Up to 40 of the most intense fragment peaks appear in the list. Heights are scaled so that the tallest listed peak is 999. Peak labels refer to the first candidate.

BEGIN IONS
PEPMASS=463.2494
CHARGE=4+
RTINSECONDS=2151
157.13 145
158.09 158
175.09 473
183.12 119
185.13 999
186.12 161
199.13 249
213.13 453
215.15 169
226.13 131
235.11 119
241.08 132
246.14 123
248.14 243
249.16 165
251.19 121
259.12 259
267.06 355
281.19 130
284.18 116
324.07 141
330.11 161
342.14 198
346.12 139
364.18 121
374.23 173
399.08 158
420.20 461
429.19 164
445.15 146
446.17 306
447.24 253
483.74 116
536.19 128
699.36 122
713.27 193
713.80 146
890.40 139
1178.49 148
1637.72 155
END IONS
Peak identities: 248.14 [y2 +TK]; 890.40 [y8]; 446.17 [y8++]; 713.27 [y13++]; 1637.72 [y15 +IV]; 213.13 [b2 +VI]; 346.12 [y3-NH3]; 185.13 [a2]
Potential peptides: {"VIIVPDGEHAGKRDDTK": 0.90}
Modified residues: none | Elemental formula: C79H132N24O27 | Error: -0.5 ppm | Explained intensity: 31% | Backbone bonds with an ion: 4 of 16 | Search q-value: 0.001 | Protein's organism: Escherichia coli | Observed mass: 1848.968 Da

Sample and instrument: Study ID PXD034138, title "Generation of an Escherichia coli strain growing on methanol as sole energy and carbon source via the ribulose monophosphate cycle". This sample is of Escherichia coli origin. The sample: material: cells. The proteins were cleaved with trypsin. Spectra were acquired on Orbitrap Fusion Lumos. Fragment masses are of low resolution, good to about 0.5 m/z.